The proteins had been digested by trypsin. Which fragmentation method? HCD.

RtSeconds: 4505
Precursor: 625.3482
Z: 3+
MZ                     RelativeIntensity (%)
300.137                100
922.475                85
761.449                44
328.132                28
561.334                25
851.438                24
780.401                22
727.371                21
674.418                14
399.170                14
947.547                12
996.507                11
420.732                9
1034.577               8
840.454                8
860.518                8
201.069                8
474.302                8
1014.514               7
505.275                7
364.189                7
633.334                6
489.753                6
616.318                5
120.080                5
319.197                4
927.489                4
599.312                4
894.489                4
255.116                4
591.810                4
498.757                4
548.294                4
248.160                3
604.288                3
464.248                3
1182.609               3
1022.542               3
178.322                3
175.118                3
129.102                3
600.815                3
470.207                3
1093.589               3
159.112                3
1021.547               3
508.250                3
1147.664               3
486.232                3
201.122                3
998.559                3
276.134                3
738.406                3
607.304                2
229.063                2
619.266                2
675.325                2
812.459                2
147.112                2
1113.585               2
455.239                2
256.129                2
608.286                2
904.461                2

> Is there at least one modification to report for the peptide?
No reportable modification.

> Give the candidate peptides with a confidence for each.
VRDDLQLSSVSLSSVLR (confidence 99%)

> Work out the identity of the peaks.
| m/z | ion |
|---|---|
| 120.08 | b2-NH3^2 |
| 175.12 | y1 |
| 364.19 | b6^2 |
| 420.73 | b7^2 |
| 455.24 | b8-H2O^2 |
| 464.25 | b8^2 |
| 474.30 | y4 |
| 486.23 | b4 |
| 498.76 | b9-H2O^2 |
| 548.29 | b10-H2O^2 |
| 561.33 | y5 |
| 591.81 | b11-H2O^2 |
| 599.31 | b5 |
| 600.82 | b11^2 |
| 674.42 | y6 |
| 727.37 | b6 |
| 761.45 | y7 |
| 812.46 | a7 |
| 840.45 | b7 |
| 860.52 | y8 |
| 927.49 | b8 |
| 947.55 | y9 |
| 996.51 | b9-H2O |
| 1014.51 | b9 |
| 1034.58 | y10 |
| 1113.59 | b10 |
| 1147.66 | y11 |
| 1182.61 | b11-H2O |

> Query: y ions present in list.
y1, y4, y5, y6, y7, y8, y9, y10 and y11.